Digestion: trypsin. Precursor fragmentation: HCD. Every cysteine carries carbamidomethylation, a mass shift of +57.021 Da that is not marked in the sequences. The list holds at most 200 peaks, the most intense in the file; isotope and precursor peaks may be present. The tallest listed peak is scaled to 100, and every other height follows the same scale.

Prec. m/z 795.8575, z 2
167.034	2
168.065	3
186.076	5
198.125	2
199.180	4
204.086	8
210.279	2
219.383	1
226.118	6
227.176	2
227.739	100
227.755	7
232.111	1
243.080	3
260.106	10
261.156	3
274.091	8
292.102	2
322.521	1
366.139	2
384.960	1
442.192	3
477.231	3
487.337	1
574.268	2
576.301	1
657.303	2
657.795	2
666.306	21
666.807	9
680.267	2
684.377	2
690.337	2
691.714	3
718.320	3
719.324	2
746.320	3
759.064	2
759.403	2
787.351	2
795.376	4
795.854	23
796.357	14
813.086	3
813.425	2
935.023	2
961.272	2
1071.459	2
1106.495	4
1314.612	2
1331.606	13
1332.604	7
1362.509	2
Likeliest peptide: VCPQTDAENVTDNK 0.99
Modifications: only the fixed ones | Theoretical neutral mass: 1589.6992 Da | Matched intensity: 38% | Order not fixed by the main ion series: P3-Q4, T5-E8, T11-D12, N13-K14
Peak identities: 232.111 -> a2, 260.106 -> b2, 261.156 -> y2, 442.192 -> int. PQTD, 477.231 -> y4, 576.301 -> y5, 657.303 -> y12-H2O(2+), 657.795 -> y12-NH3(2+), 666.306 -> y12(2+), 666.807 -> y12(2+)+i, 690.337 -> y6, 746.320 -> y13(2+), 795.854 -> precursor(2+), 796.357 -> precursor(2+)+i, 1106.495 -> y10, 1331.606 -> y12, 1332.604 -> y12+i